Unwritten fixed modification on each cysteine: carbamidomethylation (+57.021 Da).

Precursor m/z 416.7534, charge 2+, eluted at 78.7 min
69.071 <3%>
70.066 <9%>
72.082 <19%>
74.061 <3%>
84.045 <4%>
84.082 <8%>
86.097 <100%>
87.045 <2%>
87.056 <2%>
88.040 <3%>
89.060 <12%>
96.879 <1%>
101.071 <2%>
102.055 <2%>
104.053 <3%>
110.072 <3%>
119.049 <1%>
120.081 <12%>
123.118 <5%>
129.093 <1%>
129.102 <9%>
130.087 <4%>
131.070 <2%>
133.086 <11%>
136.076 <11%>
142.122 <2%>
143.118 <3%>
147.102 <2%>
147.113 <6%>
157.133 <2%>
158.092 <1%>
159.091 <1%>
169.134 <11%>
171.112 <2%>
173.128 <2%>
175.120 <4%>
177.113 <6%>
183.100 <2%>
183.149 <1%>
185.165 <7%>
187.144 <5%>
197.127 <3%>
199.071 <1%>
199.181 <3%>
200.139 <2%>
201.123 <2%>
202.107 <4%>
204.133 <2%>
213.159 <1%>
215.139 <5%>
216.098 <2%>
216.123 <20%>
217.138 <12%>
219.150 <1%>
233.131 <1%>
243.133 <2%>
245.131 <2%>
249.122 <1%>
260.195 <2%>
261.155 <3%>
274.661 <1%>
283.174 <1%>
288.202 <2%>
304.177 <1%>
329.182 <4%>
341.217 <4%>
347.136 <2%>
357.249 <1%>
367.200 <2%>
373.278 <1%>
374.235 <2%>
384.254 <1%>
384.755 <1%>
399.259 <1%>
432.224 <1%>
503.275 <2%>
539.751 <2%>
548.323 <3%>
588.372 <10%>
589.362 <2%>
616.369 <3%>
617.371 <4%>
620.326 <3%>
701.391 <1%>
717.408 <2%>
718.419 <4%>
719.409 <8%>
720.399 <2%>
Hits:
1. IMTNLLK (prob. 0.95)
Calculated monoisotopic mass: 831.4888 Da
Mass error: +4.1 ppm
Matched intensity: 42%
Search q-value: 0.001
Protein's organism: Saccharomyces cerevisiae
Observed mass: 831.492 Da
Order not fixed by the main ion series: T3-N4
Peak assignments:
86.097 L/I immonium
217.138 a2+
588.372 y5+
129.102 y1-H2O+
719.409 y6+
84.082 K-NH3 immonium
147.113 y1+
329.182 internal TNL
130.087 y1-NH3+
341.217 internal NLL
74.061 T immonium
104.053 M immonium
260.195 y2+
245.131 b2+
87.056 N immonium
347.136 internal MTN
373.278 y3+
701.391 y6-H2O+

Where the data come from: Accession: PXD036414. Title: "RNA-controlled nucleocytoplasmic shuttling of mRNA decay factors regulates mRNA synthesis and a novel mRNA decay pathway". The biological source of the sample is Saccharomyces cerevisiae. The sample: treatment: anti-FLAG pull-down (bait Xrn1-FLAG); extract: SDS-PAGE in-gel tryptic digest. The protease used was trypsin. Fragmentation was carried out by HCD, with Q Exactive as the instrument.